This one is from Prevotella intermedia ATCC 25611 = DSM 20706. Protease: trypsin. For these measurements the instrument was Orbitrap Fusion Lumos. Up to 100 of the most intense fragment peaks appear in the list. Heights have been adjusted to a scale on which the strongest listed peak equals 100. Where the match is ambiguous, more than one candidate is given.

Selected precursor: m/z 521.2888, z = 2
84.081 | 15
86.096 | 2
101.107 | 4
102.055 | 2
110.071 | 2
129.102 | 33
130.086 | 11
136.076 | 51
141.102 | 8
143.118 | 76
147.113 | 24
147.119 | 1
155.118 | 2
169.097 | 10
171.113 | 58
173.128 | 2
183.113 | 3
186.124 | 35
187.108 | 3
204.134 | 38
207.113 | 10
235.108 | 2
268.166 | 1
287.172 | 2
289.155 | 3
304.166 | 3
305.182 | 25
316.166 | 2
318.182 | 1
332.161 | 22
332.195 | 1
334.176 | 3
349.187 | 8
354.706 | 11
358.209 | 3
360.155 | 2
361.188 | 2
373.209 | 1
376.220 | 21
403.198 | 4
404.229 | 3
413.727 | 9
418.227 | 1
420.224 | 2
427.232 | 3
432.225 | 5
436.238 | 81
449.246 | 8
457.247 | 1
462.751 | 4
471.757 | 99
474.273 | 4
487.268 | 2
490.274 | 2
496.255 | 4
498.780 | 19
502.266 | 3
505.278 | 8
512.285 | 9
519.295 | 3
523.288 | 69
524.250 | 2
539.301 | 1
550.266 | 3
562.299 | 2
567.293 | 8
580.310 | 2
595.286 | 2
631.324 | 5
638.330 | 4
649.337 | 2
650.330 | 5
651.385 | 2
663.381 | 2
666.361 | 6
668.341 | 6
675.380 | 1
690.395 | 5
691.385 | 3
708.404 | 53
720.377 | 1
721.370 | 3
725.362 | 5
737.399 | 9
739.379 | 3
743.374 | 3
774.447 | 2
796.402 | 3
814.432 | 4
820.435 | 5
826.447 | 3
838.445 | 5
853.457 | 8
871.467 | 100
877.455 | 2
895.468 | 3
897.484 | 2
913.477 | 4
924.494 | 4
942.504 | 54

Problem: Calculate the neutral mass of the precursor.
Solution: With 1.00728 as the proton mass, (m/z − 1.00728) × 2 = 1040.563 Da.

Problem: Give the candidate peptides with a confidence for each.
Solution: VAYK[Carbamidomethyl]FATGK 0.90

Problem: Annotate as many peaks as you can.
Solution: y1+ at 147.113, y2+ at 204.134, y3+ at 305.182, y4+ at 376.220, y5+ at 523.288, y6+ at 708.404, y6++ at 354.706, y7+ at 871.467, y7++ at 436.238, y8+ at 942.504, y8++ at 471.757, b2+ at 171.113, b3+ at 334.176, b4+ at 519.295, b5+ at 666.361, b6+ at 737.399, b7+ at 838.445, b8+ at 895.468, y1-H2O+ at 129.102, y1-NH3+ at 130.086, y2-H2O+ at 186.124, y2-NH3+ at 187.108, y3-H2O+ at 287.172, y4-H2O+ at 358.209, y5-H2O+ at 505.278, y6-H2O+ at 690.395, y7-H2O+ at 853.457, y7-H2O++ at 427.232, y8-H2O+ at 924.494, y8-H2O++ at 462.751, b3-H2O+ at 316.166, b4-NH3+ at 502.266, b5-NH3+ at 649.337, b6-NH3+ at 720.377, b7-H2O+ at 820.435, b8-H2O+ at 877.455, a2+ at 143.118, precursor-H2O++ at 512.285, internal AY-CO at 207.113, internal AY at 235.108, internal YK[Carbamidomethyl] at 349.187, internal K[Carbamidomethyl]FA at 404.229, internal AYK[Carbamidomethyl] at 420.224, internal YK[Carbamidomethyl]F at 496.255, internal AYK[Carbamidomethyl]F at 567.293, imm K-NH3 at 84.081, imm K at 101.107, imm Y at 136.076

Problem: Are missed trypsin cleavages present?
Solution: None were missed.

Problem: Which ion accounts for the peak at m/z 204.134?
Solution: m/z 204.134 represents y2+, namely the last 2 residues (GK), charge 1+.

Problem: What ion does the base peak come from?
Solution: Peak at m/z 871.467, assigned y7+: the last 7 residues (YKFATGK), charge 1+.

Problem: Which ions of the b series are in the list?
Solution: b2, b3, b4, b5, b6, b7 and b8.